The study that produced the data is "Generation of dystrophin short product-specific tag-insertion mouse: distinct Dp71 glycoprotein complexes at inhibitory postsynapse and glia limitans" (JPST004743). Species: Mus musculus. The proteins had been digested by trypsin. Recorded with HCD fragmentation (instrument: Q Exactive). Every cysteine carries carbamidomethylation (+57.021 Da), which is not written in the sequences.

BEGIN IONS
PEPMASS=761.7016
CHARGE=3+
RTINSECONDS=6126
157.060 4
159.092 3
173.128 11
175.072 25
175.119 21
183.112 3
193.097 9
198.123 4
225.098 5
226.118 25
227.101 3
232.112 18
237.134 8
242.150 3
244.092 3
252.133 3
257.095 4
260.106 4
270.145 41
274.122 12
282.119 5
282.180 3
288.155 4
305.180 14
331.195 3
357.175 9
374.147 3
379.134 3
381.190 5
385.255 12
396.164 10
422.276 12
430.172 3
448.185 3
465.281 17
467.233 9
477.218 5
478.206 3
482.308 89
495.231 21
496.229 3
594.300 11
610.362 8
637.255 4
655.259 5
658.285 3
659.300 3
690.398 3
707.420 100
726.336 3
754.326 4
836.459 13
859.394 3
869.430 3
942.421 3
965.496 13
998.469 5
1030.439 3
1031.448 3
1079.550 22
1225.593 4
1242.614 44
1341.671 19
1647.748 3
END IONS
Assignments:
- 157.060: b2-H2O
- 175.072: b2
- 175.119: y1
- 198.123: internal PQ-CO
- 225.098: internal SH
- 226.118: internal PQ
- 227.101: internal EP
- 232.112: internal CV-CO
- 237.134: internal HV
- 244.092: internal NE
- 260.106: internal CV
- 270.145: b3-H2O
- 274.122: internal LC
- 282.119: internal GSH
- 288.155: b3
- 374.147: internal CVN
- 381.190: internal GSHV
- 385.255: y3
- 396.164: internal NGSH
- 430.172: b4-H2O
- 448.185: b4
- 465.281: y4-NH3
- 482.308: y4
- 610.362: y5
- 690.398: y6-NH3
- 707.420: y6
- 836.459: y7
- 942.421: b9
- 965.496: y8
- 998.469: y17^2
- 1079.550: y9
- 1225.593: y10-NH3
- 1242.614: y10
- 1341.671: y11
Peptide candidates:
#1 SSLCVNGSHVYNEEPQPPLR [99%]
Calculated mass: 2282.0750 Da
Precursor error: +3.5 ppm
Explained intensity: 77%
From protein: Rab11 family-interacting protein 5 (Rab11fip5, Q8R361)
Position in protein: 334-353
Species: Mus musculus
Observed mass: 2282.083 Da